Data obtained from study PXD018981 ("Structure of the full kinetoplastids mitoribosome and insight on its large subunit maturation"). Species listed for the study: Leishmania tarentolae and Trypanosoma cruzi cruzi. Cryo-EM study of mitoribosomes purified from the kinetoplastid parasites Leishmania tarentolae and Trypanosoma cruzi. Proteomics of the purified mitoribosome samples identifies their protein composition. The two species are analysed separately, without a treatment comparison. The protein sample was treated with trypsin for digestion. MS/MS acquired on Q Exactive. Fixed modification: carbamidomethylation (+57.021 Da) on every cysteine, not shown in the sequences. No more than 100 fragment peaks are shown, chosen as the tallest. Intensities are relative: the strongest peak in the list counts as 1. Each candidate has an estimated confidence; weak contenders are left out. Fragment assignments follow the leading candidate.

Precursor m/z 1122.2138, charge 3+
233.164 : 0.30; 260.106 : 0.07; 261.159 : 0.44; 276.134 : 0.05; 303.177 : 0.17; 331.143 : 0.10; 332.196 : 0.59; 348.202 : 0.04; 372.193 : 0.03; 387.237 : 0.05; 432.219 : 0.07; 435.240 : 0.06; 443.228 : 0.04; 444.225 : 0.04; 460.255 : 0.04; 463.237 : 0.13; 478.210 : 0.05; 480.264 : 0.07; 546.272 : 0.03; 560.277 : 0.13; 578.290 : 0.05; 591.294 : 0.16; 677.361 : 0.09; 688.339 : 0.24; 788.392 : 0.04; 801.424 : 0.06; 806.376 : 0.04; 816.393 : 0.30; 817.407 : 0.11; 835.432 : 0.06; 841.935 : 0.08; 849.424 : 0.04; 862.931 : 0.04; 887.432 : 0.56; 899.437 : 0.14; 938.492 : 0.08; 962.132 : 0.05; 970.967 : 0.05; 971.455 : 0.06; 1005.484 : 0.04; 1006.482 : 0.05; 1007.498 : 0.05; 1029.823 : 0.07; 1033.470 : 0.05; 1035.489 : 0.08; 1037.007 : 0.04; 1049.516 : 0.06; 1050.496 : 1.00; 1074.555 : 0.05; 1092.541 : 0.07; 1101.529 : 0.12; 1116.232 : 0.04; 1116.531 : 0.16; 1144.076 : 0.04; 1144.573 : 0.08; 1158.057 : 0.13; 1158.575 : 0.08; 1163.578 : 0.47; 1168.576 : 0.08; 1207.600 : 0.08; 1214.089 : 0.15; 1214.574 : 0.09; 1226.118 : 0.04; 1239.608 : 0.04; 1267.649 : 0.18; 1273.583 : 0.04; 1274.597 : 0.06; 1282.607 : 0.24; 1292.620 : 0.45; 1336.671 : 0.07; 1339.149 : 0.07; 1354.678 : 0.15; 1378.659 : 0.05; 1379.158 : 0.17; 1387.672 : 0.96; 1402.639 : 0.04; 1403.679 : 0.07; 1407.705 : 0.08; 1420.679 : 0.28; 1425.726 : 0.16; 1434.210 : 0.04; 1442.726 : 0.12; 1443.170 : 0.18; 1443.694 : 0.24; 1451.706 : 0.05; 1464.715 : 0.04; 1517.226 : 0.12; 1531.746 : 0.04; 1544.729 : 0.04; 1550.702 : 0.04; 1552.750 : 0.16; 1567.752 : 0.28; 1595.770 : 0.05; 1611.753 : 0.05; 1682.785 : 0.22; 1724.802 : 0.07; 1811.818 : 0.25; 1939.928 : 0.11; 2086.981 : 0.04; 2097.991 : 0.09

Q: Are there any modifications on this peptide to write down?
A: No, none.

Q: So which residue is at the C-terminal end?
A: Arginine, R.

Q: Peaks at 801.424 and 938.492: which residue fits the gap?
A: It works out to 137.068, which fits histidine (H) (residue mass 137.059).

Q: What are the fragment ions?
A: 1050.496 -> y8; 1387.672 -> y23++; 332.196 -> b3; 887.432 -> y7; 1163.578 -> y9; 1292.620 -> y10; 261.159 -> b2; 233.164 -> a2; 816.393 -> y6; 1420.679 -> y11; 1567.752 -> y12; 1811.818 -> y14; 688.339 -> b6; 1282.607 -> y21++; 1682.785 -> y13; 1443.170 -> y24-NH3++; 1267.649 -> b11; 303.177 -> y2; 1379.158 -> y23-NH3++; 1425.726 -> b13; 591.294 -> b5; 1116.531 -> precursor-NH3+++; 1552.750 -> y26++; 1214.089 -> y20++; 1354.678 -> b12; 899.437 -> b16++; 560.277 -> y4; 463.237 -> b4; 1158.057 -> b20++; 1517.226 -> y25++; 1101.529 -> b19++; 1939.928 -> y15; 331.143 -> int(AMQ); 2097.991 -> y17; 677.361 -> int(PIHTEV); 1035.489 -> y26+++; 938.492 -> b8; 1168.576 -> b10; 1407.705 -> b13-H2O; 841.935 -> b15++; 1336.671 -> b12-H2O; 1092.541 -> b19-H2O++; 1339.149 -> b23++; 432.219 -> y3; 260.106 -> int(MQ); 435.240 -> a4; 801.424 -> b7; 1274.597 -> y10-H2O; 1451.706 -> y24++; 578.290 -> int(PIHTE); 1378.659 -> y23-H2O++; 276.134 -> int(FQ); 1033.470 -> y8-NH3; 1595.770 -> b27++; 1531.746 -> b26++; 444.225 -> y7++; 1550.702 -> y12-NH3; 1239.608 -> b21++; 1273.583 -> y21-H2O++; 1037.007 -> b18++; 348.202 -> int(PIH)

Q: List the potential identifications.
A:
1. FLAMQPIHTEVSAKEDFQEIYAQQQEQR - 99%